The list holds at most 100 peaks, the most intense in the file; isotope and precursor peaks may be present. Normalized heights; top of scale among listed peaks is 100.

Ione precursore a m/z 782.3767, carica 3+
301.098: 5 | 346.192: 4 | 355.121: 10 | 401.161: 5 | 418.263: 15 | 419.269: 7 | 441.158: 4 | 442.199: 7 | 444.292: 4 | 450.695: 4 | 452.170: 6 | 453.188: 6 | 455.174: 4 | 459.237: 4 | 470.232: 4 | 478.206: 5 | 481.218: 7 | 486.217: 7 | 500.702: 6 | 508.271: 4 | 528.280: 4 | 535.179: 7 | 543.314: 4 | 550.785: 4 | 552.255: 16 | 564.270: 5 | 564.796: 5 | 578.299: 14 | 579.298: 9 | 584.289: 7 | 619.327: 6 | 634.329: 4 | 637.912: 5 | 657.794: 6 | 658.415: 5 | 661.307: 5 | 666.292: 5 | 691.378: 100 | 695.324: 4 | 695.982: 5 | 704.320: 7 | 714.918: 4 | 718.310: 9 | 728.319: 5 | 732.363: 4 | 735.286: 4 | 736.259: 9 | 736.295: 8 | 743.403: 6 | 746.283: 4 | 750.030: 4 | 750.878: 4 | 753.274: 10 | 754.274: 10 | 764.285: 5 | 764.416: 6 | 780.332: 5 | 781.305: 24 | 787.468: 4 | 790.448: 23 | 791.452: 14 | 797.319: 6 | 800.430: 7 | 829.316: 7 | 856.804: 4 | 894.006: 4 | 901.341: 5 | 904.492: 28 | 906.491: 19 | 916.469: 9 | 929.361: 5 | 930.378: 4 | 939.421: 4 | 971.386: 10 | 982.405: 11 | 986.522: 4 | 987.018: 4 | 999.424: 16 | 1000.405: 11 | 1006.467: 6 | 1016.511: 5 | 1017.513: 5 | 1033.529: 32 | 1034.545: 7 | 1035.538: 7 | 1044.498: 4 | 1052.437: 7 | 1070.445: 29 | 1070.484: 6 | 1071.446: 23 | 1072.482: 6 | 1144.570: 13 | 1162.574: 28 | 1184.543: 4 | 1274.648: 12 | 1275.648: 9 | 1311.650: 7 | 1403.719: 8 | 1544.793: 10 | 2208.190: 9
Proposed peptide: VFSM[Oxidation]ANDFAAIEENVLC[Carbamidomethyl]SALK - confident, 99%
Modifications: oxidation on M4 and carbamidomethylation on C17
Formula: C102H161N25O34S2
Precursor error: +0.1 ppm
Bonds covered: 13 of 20
Neutral mass: 2344.108 Da
Order not shown by the fragments: V1-S3, D7-A9, S18-K21
Assigned peaks: 418.263: y_4; 578.299: y_5; 691.378: y_6; 346.192: y_6++; 790.448: y_7; 904.492: y_8; 1033.529: y_9; 1162.574: y_10; 1006.467: y_18++; 481.218: b_4; 552.255: b_5; 666.292: b_6; 999.424: b_9; 1070.445: b_10; 1016.511: y_9-NH3; 508.271: y_9-H2O++; 1144.570: y_10-H2O; 764.285: b_7-NH3; 982.405: b_9-NH3; 1052.437: b_10-H2O; 486.217: int IEEN; 419.269: y_4 isotope; 579.298: y_5 isotope; 791.452: y_7 isotope; 1017.513: y_9-NH3 isotope; 1071.446: b_10 isotope

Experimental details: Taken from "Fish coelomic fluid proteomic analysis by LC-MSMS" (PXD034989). The digest was prepared with trypsin. The experiment used timsTOF Pro as its mass spectrometer.